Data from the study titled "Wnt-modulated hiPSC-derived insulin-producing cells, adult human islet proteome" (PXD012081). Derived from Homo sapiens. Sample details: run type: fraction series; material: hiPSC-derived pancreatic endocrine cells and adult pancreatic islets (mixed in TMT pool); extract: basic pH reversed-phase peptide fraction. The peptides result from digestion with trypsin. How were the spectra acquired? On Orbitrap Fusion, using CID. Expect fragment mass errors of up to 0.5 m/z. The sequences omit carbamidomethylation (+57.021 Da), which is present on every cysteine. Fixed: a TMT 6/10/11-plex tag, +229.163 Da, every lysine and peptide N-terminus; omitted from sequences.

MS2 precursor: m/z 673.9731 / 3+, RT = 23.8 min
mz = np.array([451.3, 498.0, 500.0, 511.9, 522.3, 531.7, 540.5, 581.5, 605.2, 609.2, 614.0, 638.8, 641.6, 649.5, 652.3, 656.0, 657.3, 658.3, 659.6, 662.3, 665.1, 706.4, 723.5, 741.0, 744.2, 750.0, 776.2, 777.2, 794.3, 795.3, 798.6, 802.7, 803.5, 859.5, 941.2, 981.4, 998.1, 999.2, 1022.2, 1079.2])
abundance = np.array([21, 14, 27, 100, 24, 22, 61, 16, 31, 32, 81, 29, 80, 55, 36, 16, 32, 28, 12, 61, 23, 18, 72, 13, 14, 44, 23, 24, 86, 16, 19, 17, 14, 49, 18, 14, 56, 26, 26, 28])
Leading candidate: GNAGQSN(deam)YGFANSAM(ox)ER
Match probability: 70%
Alternatives: GN(deam)AGQSNYGFANSAM(ox)ER (20%); GNAGQ(deam)SNYGFANSAM(ox)ER (5%)
Localization is not certain.
Neutral mass: 2018.897 Da
Marked peaks for the leading candidate: b8 2+ (511.9), y7 (794.3), b10 2+ (614.0), y6 (723.5), b9 2+ (540.5), b11 2+ (649.5), b7 (859.5), b13 2+ (750.0), b5 (657.3), y5 (609.2), y11 2+ (638.8), y9 2+ (500.0), y4 (522.3), y7-H2O or b14-H2O 2+ (776.2), y3 (451.3), b12 2+ (706.4), y8 (941.2), y7 isotope (795.3), y10 2+ (581.5), b6 (744.2), b13-H2O 2+ (741.0)